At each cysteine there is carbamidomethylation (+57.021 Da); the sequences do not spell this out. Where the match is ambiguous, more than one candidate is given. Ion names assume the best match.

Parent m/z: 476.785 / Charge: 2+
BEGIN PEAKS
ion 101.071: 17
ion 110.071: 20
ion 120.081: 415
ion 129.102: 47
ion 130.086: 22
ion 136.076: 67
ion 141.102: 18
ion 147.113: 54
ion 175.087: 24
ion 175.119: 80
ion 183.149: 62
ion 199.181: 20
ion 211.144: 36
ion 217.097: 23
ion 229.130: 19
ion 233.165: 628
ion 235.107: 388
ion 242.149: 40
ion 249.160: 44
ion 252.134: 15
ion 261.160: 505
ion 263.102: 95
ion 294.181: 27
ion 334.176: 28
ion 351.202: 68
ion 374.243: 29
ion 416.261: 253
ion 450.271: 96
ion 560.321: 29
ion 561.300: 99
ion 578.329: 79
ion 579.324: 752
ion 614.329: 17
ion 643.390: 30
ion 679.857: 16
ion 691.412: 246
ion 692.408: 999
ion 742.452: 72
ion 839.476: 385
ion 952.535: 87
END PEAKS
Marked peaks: y1 +R = 175.119; y4 +GLA = 416.261; y5 +Y = 579.324; y6 +I = 692.408; y7 +F = 839.476; b2 +IF = 261.160; b3 +I = 374.243; y2-17 = 229.130; a2 = 233.165; internal-GLA = 242.149; internal-IYG = 334.176; immonium F = 120.081; immonium Y = 136.076
Rank 1: IFIYGLAR
Est. probability: 99%
Close rivals: none in contention
PTMs: none
Calculated mass: 951.5542 Da
Share of listed intensity explained: 71%
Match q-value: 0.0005

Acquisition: In terms of species, the sample is from Nicotiana benthamiana. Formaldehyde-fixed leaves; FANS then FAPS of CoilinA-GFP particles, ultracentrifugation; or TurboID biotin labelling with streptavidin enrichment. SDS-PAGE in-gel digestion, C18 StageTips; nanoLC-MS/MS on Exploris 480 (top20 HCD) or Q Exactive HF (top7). The sample: material: leaf nuclear fractions and isolated Cajal bodies; extract: fluorescence-activated sorted nuclei and particles, crosslink reversed; method: label-free, Orbitrap Exploris 480, top20 HCD; pooled peak list. Proteins were proteolysed with trypsin. Where isotope peaks gave a fragment's charge, it was converted to its singly charged m/z.